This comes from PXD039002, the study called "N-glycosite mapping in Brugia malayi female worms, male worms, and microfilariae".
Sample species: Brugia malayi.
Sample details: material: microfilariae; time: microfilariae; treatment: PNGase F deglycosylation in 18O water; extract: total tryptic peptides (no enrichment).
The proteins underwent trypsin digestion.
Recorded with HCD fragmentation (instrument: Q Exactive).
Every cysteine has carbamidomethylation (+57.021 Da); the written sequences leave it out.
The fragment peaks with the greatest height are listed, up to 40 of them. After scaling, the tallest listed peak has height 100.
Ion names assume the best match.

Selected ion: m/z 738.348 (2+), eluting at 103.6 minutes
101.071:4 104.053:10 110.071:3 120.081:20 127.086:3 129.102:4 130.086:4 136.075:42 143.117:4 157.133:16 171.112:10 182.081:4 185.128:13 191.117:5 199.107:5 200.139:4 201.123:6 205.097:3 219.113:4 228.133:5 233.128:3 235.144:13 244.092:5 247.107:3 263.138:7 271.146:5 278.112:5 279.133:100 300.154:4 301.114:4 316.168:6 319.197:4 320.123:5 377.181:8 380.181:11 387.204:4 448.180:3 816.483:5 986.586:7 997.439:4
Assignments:
m/z 101.071: immonium Q
m/z 104.053: immonium M
m/z 120.081: immonium F
m/z 136.075: immonium Y
m/z 157.133: a2
m/z 171.112: TP-CO internal
m/z 182.081: y1
m/z 185.128: b2
m/z 191.117: AF-CO internal
m/z 199.107: TP internal
m/z 201.123: VT internal
m/z 205.097: FG internal
m/z 219.113: AF internal
m/z 235.144: YV-CO internal
m/z 244.092: DQ internal
m/z 263.138: YV internal
m/z 279.133: y2
m/z 301.114: GDQ internal
m/z 316.168: b3
m/z 320.123: FGD internal
m/z 380.181: y3
m/z 387.204: b4
m/z 448.180: FGDQ internal
m/z 997.439: b9
Interpretation: ALMAFGDQYVTPY
Confidence: 99%
Competing matches: none close
Formula: C69H98N14O20S; Calculated mass: 1474.6803 Da; Bonds covered: 7 of 12; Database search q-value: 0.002; Protein match: Acetyl-coenzyme A synthetase (Bma-acs-19, A0A1P6BVP6); Precursor neutral mass: 1474.681 Da